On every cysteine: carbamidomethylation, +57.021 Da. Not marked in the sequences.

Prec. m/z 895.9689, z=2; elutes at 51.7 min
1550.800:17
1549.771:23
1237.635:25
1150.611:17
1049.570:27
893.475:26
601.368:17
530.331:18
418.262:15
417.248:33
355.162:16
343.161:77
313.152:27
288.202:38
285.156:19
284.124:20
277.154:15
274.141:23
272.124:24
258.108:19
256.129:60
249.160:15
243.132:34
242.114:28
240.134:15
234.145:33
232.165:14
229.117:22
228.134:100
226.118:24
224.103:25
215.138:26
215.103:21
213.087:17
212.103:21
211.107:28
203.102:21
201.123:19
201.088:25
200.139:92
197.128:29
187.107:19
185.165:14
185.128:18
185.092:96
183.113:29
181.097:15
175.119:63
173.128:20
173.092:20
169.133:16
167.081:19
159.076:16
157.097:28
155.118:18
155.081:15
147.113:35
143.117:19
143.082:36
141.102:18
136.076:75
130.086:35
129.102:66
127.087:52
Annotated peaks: 136.076 -> imm. Y, 143.082 -> b2, 175.119 -> y1, 224.103 -> PSG-H2O internal, 242.114 -> PSG internal, 288.202 -> y2, 313.152 -> PSGA internal, 417.248 -> y3, 530.331 -> y4, 601.368 -> y5, 893.475 -> y7, 1049.570 -> y9, 1150.611 -> y10, 1237.635 -> y11, 1549.771 -> y15
Interpretation: AAVPSGASTGVYEALELR (high, 99%)
Mods: none | Mass error: +1.2 ppm | Intensity explained: 25% | Bonds covered: 11 of 17 | Measured neutral mass: 1789.923 Da

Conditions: Digestion was done with trypsin. MS/MS fragmentation: HCD.